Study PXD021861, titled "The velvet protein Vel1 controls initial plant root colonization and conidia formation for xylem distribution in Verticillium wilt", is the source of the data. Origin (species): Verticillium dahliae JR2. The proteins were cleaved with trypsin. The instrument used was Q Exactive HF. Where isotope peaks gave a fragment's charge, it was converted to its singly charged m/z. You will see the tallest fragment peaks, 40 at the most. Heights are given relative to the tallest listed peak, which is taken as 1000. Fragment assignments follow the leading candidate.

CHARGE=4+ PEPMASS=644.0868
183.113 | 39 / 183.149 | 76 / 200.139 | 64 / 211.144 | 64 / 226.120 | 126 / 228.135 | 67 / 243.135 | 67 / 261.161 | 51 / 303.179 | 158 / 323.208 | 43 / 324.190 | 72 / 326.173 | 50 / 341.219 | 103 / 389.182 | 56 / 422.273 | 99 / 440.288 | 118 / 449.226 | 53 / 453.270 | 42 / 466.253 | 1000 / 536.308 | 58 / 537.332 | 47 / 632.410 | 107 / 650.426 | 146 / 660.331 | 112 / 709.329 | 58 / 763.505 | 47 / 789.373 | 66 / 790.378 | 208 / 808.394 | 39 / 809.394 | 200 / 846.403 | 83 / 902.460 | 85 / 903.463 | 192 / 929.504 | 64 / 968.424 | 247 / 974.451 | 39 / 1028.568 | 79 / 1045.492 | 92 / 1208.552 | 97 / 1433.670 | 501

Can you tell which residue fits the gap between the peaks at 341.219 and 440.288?
The two peaks differ by 99.069; this matches valine (V), residue mass 99.068.

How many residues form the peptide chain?
Its length is 22 residues.

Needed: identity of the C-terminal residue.
Arginine, R.

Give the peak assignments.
[(183.149, "internal PL-28"), (200.139, "a(2)"), (211.144, "internal PL"), (226.120, "internal PQ"), (228.135, "b(2)"), (243.135, "internal LE"), (323.208, "b(3)-18"), (324.190, "b(3)-17"), (341.219, "b(3)"), (389.182, "internal PQY"), (422.273, "b(4)-18"), (440.288, "b(4)"), (449.226, "y(4)-17"), (453.270, "internal PLLE"), (466.253, "y(4)"), (632.410, "b(6)-18"), (650.426, "b(6)"), (709.329, "y(6)"), (763.505, "b(7)"), (846.403, "y(7)"), (974.451, "y(8)"), (1045.492, "y(9)"), (1208.552, "y(10)"), (1433.670, "y(12)")]

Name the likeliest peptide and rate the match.
QVIVPLLETFPQYAQHQDPGHR
Confidence: 0.99

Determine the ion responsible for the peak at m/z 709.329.
Ion y(6) is the peak at m/z 709.329: the last 6 residues (QDPGHR), charge 1+.